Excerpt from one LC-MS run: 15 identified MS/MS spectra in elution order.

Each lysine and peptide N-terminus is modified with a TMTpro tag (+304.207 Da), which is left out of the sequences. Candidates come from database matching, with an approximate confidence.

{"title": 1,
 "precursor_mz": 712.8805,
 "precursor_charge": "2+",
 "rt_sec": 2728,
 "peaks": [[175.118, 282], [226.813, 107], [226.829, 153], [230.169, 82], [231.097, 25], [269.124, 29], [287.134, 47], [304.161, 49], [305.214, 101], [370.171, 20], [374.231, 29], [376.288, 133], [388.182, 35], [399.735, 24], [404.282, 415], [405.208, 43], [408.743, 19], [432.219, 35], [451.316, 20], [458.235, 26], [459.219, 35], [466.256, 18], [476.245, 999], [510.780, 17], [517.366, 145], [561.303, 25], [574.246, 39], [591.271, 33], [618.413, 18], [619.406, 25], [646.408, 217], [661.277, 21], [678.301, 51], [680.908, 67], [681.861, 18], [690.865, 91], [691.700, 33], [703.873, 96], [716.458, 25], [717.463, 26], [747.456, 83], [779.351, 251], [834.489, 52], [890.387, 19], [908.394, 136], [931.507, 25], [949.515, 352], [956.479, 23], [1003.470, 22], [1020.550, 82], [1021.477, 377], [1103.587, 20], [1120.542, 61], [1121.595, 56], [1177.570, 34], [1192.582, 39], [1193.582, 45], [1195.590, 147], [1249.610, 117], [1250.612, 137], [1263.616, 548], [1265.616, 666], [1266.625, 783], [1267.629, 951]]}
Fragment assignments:
- y1, 175.118
- y2, 304.161
- y3, 405.208
- y4, 476.245
- y5, 591.271
- y6, 678.301
- y7, 779.351
- y8, 908.394
- y9, 1021.477
- b1, 404.282
- b2, 517.366
- b3, 646.408
- b4, 747.456
- b5, 834.489
- b6, 949.515
- b7, 1020.550
- b8, 1121.595
- y2-NH3, 287.134
- y3-NH3, 388.182
- y4-H2O, 458.235
- y4-NH3, 459.219
- y5-NH3, 574.246
- y6-NH3, 661.277
- y8-H2O, 890.387
- y9-H2O, 1003.470
- b6-H2O, 931.507
- b8-H2O, 1103.587
- a1, 376.288
- a3, 618.413
- precursor-H2O++, 703.873
- internal-ET, 231.097
- intact tag, 305.214
First choice: VLETSDATER 99%
Modified residues: only the fixed ones; Share of listed intensity explained: 49%; Species: Bdellovibrio bacteriovorus; Measured neutral mass: 1423.746 Da

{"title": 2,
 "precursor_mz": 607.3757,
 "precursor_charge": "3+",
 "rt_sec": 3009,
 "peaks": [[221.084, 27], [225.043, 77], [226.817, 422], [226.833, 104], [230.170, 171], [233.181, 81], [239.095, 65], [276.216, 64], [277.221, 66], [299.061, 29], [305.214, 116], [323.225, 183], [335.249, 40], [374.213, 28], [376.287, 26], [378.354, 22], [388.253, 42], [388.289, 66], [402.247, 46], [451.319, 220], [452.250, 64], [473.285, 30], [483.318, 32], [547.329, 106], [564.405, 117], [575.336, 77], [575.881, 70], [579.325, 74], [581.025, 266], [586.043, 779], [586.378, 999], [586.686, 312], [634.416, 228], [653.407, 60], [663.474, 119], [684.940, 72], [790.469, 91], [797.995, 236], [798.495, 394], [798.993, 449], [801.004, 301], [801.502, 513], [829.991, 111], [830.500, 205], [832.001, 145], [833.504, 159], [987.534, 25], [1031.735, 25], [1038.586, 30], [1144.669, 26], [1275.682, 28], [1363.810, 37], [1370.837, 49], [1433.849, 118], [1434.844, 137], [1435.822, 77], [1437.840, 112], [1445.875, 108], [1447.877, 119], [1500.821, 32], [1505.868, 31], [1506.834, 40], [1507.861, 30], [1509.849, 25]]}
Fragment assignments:
- y1, 451.319
- y2, 564.405
- y3, 663.474
- y6++, 634.416
- y7++, 684.940
- b1, 452.250
- b5++, 579.325
- precursor-CH4SO+++, 586.043
- intact tag, 305.214
- precursor-CH4SO+++ M+1, 586.378
First choice: M(+15.99)TGKDVLK 90%
Modified residues: oxidation on M1; Share of listed intensity explained: 31%; Species: Bdellovibrio bacteriovorus; Measured neutral mass: 1819.105 Da

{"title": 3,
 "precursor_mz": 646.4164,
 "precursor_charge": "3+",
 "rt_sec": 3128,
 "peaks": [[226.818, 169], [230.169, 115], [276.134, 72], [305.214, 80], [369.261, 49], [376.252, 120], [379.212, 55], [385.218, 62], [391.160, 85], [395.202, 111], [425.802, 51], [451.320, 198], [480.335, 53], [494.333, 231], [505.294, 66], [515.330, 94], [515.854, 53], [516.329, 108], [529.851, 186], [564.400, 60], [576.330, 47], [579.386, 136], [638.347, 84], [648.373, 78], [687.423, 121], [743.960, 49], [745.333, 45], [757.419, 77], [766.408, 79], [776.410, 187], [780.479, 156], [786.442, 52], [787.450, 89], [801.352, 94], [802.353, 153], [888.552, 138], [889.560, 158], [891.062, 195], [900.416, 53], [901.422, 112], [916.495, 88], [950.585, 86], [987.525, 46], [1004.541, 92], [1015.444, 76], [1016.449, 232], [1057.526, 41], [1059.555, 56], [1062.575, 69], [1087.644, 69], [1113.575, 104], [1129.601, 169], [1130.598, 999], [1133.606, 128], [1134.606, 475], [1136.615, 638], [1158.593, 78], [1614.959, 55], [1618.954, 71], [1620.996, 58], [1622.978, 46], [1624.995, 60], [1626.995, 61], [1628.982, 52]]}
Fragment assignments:
- y1, 451.320
- y2, 564.400
- y4, 780.479
- y6, 950.585
- y7, 1087.644
- b1++, 369.261
- b2++, 425.802
- b3++, 494.333
- b4++, 529.851
- b5++, 579.386
- b7++, 687.423
- b8++, 743.960
- intact tag, 305.214
First choice: KLHAVSEIK 99%
Modified residues: only the fixed ones; Share of listed intensity explained: 18%; Species: Bdellovibrio bacteriovorus; Measured neutral mass: 1936.227 Da
Probably co-isolated: AEAAEINLR (2+), giving b2 505.294, y4 515.330, b3 576.330, b5 776.410, y7 786.442

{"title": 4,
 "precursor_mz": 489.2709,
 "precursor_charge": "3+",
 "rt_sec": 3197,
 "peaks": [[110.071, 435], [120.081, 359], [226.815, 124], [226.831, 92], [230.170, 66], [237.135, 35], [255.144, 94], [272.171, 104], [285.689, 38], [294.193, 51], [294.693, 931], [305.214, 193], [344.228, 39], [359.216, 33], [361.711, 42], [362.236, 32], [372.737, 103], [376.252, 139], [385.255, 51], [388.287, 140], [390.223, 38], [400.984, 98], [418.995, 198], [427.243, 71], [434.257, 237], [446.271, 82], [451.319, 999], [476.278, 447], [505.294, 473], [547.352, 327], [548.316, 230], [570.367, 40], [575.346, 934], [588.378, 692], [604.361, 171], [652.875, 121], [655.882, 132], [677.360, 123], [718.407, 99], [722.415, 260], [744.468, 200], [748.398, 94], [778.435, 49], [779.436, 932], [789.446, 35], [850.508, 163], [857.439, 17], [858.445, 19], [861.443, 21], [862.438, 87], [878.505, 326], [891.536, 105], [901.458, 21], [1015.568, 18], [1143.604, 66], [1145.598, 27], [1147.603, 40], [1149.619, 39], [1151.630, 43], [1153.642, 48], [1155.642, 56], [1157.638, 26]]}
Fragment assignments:
- y2, 272.171
- y3, 385.255
- y4, 548.316
- y5, 677.360
- y6, 748.398
- y7, 862.438
- b1, 434.257
- b2, 505.294
- b3, 604.361
- b4, 718.407
- b5, 789.446
- y2-NH3, 255.144
- b6-NH3, 901.458
- intact tag, 305.214
First choice: EAVNAEYIPR 99%
Modified residues: only the fixed ones; Share of listed intensity explained: 18%; Species: Bdellovibrio bacteriovorus; Measured neutral mass: 1464.791 Da
Probably co-isolated: GGGVFGVHK (3+), giving y1 451.319, b3 476.278, b4 575.346, y2 588.378, b5 722.415, y4 744.468, b6 779.436, b7 878.505, y5 891.536, b8 1015.568

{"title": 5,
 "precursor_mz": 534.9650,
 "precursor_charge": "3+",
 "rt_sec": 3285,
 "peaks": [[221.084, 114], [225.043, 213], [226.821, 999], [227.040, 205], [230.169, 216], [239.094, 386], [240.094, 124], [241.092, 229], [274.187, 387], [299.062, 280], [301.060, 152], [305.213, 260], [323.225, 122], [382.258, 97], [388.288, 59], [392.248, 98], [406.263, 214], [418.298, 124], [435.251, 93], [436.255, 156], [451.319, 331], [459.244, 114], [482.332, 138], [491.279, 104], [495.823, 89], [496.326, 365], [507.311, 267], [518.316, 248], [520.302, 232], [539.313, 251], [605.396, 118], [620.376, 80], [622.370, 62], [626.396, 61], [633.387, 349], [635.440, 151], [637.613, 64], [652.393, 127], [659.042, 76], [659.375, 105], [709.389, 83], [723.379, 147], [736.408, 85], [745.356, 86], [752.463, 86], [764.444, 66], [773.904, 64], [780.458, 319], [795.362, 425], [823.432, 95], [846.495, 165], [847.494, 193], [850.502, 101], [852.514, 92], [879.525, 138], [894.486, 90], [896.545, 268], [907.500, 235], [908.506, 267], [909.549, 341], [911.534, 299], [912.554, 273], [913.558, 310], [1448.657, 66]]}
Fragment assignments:
- y3, 459.244
- y5, 709.389
- y6, 823.432
- b1, 392.248
- b2, 539.313
- b3, 652.393
- b4, 780.458
- b5, 894.486
- a4, 752.463
- intact tag, 305.213
First choice: SFIQNIHHFR 90%
Modified residues: only the fixed ones; Share of listed intensity explained: 13%; Species: Bdellovibrio bacteriovorus; Measured neutral mass: 1601.873 Da

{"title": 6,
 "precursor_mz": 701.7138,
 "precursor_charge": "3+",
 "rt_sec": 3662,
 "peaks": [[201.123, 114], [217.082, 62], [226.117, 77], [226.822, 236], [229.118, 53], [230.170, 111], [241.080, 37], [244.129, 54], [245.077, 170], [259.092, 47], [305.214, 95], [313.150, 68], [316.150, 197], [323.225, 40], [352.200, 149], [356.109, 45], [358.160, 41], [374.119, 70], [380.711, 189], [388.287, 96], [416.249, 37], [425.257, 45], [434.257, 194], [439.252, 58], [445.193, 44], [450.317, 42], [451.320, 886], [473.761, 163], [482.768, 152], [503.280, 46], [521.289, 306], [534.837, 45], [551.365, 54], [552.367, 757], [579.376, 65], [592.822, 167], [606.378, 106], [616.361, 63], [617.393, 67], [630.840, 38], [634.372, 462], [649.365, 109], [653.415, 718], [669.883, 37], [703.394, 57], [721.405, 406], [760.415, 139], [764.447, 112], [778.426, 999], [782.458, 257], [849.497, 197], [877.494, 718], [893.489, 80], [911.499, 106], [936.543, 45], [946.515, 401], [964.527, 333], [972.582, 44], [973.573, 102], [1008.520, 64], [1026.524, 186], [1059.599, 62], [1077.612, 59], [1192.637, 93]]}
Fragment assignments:
- y1, 451.320
- y2, 552.367
- y3, 653.415
- y4, 782.458
- y5, 911.499
- y6, 1026.524
- b1, 434.257
- b2, 521.289
- b3, 634.372
- b4, 721.405
- b5, 778.426
- b6, 877.494
- b7, 964.527
- b8, 1077.612
- b9, 1192.637
- y4-H2O, 764.447
- y5-H2O, 893.489
- y6-H2O, 1008.520
- b2-H2O, 503.280
- b3-H2O, 616.361
- b4-H2O, 703.394
- b5-H2O, 760.415
- b7-H2O, 946.515
- b8-H2O, 1059.599
- a3, 606.378
- a6, 849.497
- internal-SI, 201.123
- internal-DE-CO, 217.082
- internal-SGV-H2O, 226.117
- internal-LD, 229.118
- internal-EE-H2O, 241.080
- internal-SGV, 244.129
- internal-DE, 245.077
- internal-EE, 259.092
- internal-SLD, 316.150
- internal-DEE-H2O, 356.109
- internal-LDE, 358.160
- internal-DEE, 374.119
- internal-SLDE, 445.193
- intact tag, 305.214
First choice: ESISGVSLDEETTK 99%
Modified residues: only the fixed ones; Share of listed intensity explained: 80%; Species: Bdellovibrio bacteriovorus; Measured neutral mass: 2102.120 Da

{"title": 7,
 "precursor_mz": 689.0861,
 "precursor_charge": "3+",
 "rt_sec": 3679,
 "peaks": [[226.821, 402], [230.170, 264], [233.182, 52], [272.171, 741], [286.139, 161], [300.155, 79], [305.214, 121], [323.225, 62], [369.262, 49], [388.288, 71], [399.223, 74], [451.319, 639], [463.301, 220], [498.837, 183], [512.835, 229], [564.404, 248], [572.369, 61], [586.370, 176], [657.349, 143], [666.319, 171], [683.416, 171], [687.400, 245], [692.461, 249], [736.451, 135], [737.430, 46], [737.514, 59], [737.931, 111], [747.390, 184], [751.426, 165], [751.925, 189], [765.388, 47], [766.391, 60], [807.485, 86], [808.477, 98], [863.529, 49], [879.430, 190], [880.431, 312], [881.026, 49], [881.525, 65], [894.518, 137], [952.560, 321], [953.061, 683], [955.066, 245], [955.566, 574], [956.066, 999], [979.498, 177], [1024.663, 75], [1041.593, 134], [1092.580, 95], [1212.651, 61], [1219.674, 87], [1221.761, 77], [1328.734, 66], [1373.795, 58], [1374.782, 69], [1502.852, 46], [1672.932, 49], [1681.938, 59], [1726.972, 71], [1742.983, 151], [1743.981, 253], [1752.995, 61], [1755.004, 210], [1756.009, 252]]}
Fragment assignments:
- y1, 451.319
- y2, 564.404
- y3, 692.461
- y4, 807.485
- y5, 894.518
- y6, 1041.593
- y9, 1328.734
- b1, 737.514
- b1++, 369.262
- b3++, 463.301
- b4, 1024.663
- b4++, 512.835
- b5++, 586.370
- b7, 1373.795
- b7++, 687.400
- b8++, 751.426
- precursor-NH3+++, 683.416
- intact tag, 305.214
- b8++ M+1, 751.925
First choice: KSTVFSDQLK 99%
Modified residues: only the fixed ones; Share of listed intensity explained: 28%; Species: Bdellovibrio bacteriovorus; Measured neutral mass: 2064.236 Da

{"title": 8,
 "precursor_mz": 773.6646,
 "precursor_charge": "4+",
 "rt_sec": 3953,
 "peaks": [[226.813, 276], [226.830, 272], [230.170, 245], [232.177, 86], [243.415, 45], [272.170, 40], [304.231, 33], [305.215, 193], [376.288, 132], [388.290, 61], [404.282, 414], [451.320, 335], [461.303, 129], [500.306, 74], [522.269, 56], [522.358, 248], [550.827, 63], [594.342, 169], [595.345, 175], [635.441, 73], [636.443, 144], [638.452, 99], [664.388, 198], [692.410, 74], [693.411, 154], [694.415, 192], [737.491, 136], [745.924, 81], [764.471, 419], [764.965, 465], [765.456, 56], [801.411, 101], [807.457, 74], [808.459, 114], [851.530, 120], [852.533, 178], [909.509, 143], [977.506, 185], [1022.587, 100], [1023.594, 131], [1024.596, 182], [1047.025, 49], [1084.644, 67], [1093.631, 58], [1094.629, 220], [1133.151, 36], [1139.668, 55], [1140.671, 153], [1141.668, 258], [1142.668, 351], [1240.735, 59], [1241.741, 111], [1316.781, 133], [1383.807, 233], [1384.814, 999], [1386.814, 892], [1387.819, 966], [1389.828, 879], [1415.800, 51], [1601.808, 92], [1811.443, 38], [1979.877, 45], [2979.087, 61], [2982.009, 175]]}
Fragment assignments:
- y2, 272.170
- y4, 522.269
- y10, 1601.808
- y10++, 801.411
- y14++, 1047.025
- b3++, 500.306
- b4++, 550.827
- b6++, 664.388
- b7++, 745.924
- b2-NH3, 851.530
- intact tag, 305.215
First choice: KMMTLNYPEEKYEYSPR 90%
Modified residues: only the fixed ones; Share of listed intensity explained: 9%; Species: Bdellovibrio bacteriovorus; Measured neutral mass: 3090.629 Da

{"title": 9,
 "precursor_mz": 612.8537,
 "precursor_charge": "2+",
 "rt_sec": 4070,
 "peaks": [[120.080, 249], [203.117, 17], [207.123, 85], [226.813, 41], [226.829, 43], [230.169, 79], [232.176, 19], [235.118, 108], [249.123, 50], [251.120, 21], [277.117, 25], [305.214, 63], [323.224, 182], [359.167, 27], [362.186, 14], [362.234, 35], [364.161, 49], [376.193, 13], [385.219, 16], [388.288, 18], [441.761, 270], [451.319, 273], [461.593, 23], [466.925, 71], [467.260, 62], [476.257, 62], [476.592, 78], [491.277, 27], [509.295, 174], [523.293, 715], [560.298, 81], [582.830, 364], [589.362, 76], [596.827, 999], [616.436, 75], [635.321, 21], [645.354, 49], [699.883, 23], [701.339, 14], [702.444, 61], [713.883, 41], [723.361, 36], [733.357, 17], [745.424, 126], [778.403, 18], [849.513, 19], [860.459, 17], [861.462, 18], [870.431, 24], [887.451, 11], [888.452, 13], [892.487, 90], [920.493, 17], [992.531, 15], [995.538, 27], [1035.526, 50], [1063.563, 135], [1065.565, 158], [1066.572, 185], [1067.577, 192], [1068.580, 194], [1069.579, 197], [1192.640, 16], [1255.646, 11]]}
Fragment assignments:
- y3, 376.193
- b1, 362.234
- b3, 589.362
- b4, 702.444
- b5, 849.513
- y3-NH3, 359.167
- y6-NH3, 733.357
- immonium F, 120.080
- intact tag, 305.214
First choice: GLNIFNSR 90%
Modified residues: only the fixed ones; Share of listed intensity explained: 9%; Species: Bdellovibrio bacteriovorus; Measured neutral mass: 1223.693 Da

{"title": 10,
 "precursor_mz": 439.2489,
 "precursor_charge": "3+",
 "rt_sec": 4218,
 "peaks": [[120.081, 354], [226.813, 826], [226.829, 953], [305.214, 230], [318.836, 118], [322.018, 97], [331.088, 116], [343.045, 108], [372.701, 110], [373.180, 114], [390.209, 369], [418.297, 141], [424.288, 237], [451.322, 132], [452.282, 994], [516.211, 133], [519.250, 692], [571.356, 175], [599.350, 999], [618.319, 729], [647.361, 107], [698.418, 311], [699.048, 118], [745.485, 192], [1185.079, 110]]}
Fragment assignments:
- y3, 390.209
- y4, 519.250
- y5, 618.319
- b1, 452.282
- b2, 599.350
- b3, 698.418
- y3-NH3, 373.180
- a1, 424.288
- a2, 571.356
- immonium F, 120.081
- intact tag, 305.214
First choice: FFVVEQSR 99%
Modified residues: only the fixed ones; Share of listed intensity explained: 61%; Species: Bdellovibrio bacteriovorus; Measured neutral mass: 1314.725 Da

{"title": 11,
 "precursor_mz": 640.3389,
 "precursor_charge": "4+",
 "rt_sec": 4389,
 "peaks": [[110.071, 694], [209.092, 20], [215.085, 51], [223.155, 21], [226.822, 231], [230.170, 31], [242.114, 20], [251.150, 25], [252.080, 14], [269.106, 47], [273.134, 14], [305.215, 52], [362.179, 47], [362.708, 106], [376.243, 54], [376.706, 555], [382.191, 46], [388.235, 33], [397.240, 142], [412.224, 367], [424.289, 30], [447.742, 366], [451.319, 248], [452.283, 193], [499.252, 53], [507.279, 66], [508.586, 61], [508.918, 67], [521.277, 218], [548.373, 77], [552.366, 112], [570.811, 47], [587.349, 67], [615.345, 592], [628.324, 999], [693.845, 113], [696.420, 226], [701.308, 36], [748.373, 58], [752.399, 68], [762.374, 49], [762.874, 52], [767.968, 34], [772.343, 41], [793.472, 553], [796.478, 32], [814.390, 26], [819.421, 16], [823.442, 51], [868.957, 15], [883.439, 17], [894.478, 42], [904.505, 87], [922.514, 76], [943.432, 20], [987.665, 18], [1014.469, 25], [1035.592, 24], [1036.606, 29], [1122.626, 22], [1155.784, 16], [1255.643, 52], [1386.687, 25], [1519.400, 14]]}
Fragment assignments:
- y1, 451.319
- y2, 552.366
- y4, 696.420
- y5, 793.472
- y5++, 397.240
- y6, 922.514
- y7, 1035.592
- b1, 452.283
- b2, 615.345
- b3, 752.399
- b3++, 376.706
- b4, 823.442
- b4++, 412.224
- b5, 894.478
- b5++, 447.742
- b6++, 521.277
- b7++, 570.811
- b8, 1255.643
- b8++, 628.324
- b9, 1386.687
- b9++, 693.845
- b10++, 762.374
- b10+++, 508.586
- b12++, 883.439
- y5-H2O++, 388.235
- y6-H2O, 904.505
- a1, 424.289
- a2, 587.349
- internal-HL-CO, 223.155
- internal-PGS, 242.114
- internal-HL, 251.150
- internal-MH, 269.106
- internal-MHL, 382.191
- immonium H, 110.071
- intact tag, 305.215
- b10+++ M+1, 508.918
- b10++ M+1, 762.874
First choice: FYHAAFVDMHLEPGSTK 99%
Modified residues: only the fixed ones; Share of listed intensity explained: 85%; Species: Bdellovibrio bacteriovorus; Measured neutral mass: 2557.326 Da

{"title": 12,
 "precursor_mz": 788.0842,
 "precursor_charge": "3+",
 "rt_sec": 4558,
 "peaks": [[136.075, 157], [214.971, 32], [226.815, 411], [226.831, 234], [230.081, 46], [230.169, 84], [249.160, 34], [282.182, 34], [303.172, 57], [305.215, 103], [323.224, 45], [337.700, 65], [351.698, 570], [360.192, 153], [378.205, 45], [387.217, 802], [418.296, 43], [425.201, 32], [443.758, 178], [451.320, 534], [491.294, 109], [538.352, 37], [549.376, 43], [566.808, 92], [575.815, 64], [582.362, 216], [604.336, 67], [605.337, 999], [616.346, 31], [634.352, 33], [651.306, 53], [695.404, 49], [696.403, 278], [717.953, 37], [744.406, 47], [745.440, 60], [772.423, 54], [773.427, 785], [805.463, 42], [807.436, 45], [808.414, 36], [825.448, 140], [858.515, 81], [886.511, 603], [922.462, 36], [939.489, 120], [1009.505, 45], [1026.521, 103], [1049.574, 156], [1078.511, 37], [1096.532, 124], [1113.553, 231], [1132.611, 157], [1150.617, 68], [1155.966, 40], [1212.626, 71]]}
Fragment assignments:
- y1, 451.320
- y2, 582.362
- y3, 696.403
- y4, 825.448
- y5, 939.489
- y6, 1026.521
- y7, 1113.553
- y8, 1212.626
- b1, 491.294
- b2, 605.337
- b4, 773.427
- b5, 886.511
- b6, 1049.574
- b7, 1150.617
- y4-H2O, 807.436
- y4-NH3, 808.414
- y5-NH3, 922.462
- y7-NH3, 1096.532
- b7-H2O, 1132.611
- a5, 858.515
- internal-PAL, 282.182
- internal-LYT-H2O, 360.192
- internal-LYT, 378.205
- immonium Y, 136.075
- intact tag, 305.215
First choice: WNPALYTVSSNENMK 99%
Modified residues: only the fixed ones; Share of listed intensity explained: 61%; Species: Bdellovibrio bacteriovorus; Measured neutral mass: 2361.231 Da

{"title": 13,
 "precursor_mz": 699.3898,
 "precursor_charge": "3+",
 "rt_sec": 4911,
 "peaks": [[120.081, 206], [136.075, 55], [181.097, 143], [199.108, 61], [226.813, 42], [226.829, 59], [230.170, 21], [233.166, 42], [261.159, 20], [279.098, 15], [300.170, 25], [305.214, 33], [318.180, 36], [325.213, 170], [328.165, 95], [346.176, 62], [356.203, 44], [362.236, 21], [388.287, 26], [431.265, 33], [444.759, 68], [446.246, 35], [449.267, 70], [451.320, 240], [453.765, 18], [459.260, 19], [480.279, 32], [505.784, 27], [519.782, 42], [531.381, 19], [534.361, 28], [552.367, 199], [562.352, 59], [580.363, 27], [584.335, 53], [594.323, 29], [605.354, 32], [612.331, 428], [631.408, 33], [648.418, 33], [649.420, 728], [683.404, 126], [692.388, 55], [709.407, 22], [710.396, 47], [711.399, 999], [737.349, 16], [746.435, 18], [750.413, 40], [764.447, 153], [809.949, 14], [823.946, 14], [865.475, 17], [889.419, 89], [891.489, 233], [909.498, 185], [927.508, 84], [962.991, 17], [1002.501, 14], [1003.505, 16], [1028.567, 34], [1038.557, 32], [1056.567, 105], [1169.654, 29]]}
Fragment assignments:
- y1, 451.320
- y2, 552.367
- y3, 649.420
- y3++, 325.213
- y4, 764.447
- y5, 927.508
- b1, 362.236
- b2, 449.267
- b3, 612.331
- b4, 711.399
- b6, 909.498
- b7, 1056.567
- b8, 1169.654
- y2-H2O, 534.361
- y3-H2O, 631.408
- y4-H2O, 746.435
- b3-H2O, 594.323
- b6-H2O, 891.489
- b7-H2O, 1038.557
- a3, 584.335
- a4, 683.404
- a7, 1028.567
- internal-PT-H2O, 181.097
- internal-PT, 199.108
- internal-FI-CO, 233.166
- internal-FI, 261.159
- internal-YD, 279.098
- internal-PTF-H2O, 328.165
- internal-PTF, 346.176
- internal-PTFI, 459.260
- internal-PTFIYD, 737.349
- immonium F, 120.081
- immonium Y, 136.075
- intact tag, 305.214
First choice: GSYVPTFIYDPTK 99%
Modified residues: only the fixed ones; Share of listed intensity explained: 82%; Species: Bdellovibrio bacteriovorus; Measured neutral mass: 2095.148 Da

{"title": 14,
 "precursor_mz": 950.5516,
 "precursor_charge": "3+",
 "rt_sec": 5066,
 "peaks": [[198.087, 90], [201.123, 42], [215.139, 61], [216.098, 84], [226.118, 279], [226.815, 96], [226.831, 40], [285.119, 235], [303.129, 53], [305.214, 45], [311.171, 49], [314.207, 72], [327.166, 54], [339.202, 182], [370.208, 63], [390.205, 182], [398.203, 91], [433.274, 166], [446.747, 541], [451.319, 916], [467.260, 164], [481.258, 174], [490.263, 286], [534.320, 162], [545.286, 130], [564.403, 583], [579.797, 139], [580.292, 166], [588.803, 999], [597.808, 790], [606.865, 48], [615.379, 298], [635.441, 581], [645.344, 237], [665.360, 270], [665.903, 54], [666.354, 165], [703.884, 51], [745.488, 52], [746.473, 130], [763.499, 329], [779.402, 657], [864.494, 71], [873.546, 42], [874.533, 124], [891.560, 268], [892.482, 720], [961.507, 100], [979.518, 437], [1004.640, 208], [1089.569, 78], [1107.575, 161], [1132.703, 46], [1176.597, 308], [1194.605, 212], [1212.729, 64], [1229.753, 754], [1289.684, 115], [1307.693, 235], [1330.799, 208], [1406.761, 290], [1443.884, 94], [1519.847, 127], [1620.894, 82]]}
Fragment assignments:
- y1, 451.319
- y2, 564.403
- y3, 635.441
- y4, 763.499
- y5, 891.560
- y6, 1004.640
- y7, 1132.703
- y8, 1229.753
- y8++, 615.379
- y9, 1330.799
- y9++, 665.903
- y10, 1443.884
- b1, 433.274
- b2, 534.320
- b3, 665.360
- b4, 779.402
- b5, 892.482
- b6, 979.518
- b7, 1107.575
- b8, 1194.605
- b9, 1307.693
- b10, 1406.761
- b11, 1519.847
- b12, 1620.894
- y4-H2O, 745.488
- y4-NH3, 746.473
- y5-NH3, 874.533
- y8-NH3, 1212.729
- y8-NH3++, 606.865
- b6-H2O, 961.507
- b7-H2O, 1089.569
- b8-H2O, 1176.597
- b9-H2O, 1289.684
- a5, 864.494
- internal-SQ-H2O, 198.087
- internal-LS, 201.123
- internal-IT, 215.139
- internal-SQ, 216.098
- internal-PQ, 226.118
- internal-SQS-H2O, 285.119
- internal-SQS, 303.129
- internal-VIT, 314.207
- internal-TPQ, 327.166
- internal-PQL, 339.202
- internal-QLQ, 370.208
- internal-PQLQ, 467.260
- internal-PQLQQA, 666.354
- intact tag, 305.214
First choice: QTMNLSQSLVITPQLQQAIK 99%
Modified residues: only the fixed ones; Share of listed intensity explained: 72%; Species: Bdellovibrio bacteriovorus; Measured neutral mass: 2848.633 Da

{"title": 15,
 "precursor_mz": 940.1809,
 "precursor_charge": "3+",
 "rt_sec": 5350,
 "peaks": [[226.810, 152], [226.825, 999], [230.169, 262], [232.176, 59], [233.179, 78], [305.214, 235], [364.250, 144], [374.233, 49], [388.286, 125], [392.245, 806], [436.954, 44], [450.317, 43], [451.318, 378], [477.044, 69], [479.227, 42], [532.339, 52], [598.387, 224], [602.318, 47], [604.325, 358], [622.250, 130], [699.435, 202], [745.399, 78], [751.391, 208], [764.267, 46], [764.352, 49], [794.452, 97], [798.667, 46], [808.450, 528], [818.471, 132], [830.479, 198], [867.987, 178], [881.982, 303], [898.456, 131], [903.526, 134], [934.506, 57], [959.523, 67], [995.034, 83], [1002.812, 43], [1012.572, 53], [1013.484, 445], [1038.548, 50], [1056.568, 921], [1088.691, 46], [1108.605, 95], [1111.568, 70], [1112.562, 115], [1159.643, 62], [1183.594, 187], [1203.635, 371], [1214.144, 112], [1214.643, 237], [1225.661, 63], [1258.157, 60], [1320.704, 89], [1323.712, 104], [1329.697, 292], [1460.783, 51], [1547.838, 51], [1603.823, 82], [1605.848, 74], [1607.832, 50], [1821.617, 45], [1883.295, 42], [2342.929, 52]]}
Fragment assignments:
- y1, 451.318
- y2, 598.387
- y3, 699.435
- y4, 830.479
- y5, 959.523
- y6, 1056.568
- y7, 1203.635
- y7++, 602.318
- y8++, 818.471
- y10++, 903.526
- y15++, 1214.144
- b1, 392.245
- b3, 604.325
- b4, 751.391
- b5, 898.456
- b6, 1013.484
- b7, 1112.562
- b8, 1183.594
- b9++, 808.450
- b10++, 881.982
- b12++, 995.034
- y6-H2O, 1038.548
- a1, 364.250
- precursor-NH3+++, 934.506
- internal-PDFFD, 622.250
- intact tag, 305.214
- y15++ M+1, 1214.643
First choice: SPDFFDVAKFPEMTFK 99%
Modified residues: only the fixed ones; Share of listed intensity explained: 64%; Species: Bdellovibrio bacteriovorus; Measured neutral mass: 2817.521 Da

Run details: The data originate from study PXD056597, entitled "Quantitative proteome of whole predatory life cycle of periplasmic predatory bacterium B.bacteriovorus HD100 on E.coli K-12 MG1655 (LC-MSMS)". The sample originates from Bdellovibrio bacteriovorus HD100. The study measures the proteome of the predatory bacterium Bdellovibrio bacteriovorus HD100 across its whole predatory life cycle on Escherichia coli K-12 MG1655 prey, sampling from 15 min to 7 h after mixing, plus attack-phase predator and prey-only controls. Each biological replicate (five in total) was TMTpro 18-plex labelled with a pooled reference, then fractionated at high pH before LC-MS/MS. Sample conditions: strain: HD100 and K-12 MG1655; material: cell pellet; genotype: wild type; medium: Ca/HEPES buffer. Digest: trypsin. Analysis was carried out on Orbitrap Fusion Lumos.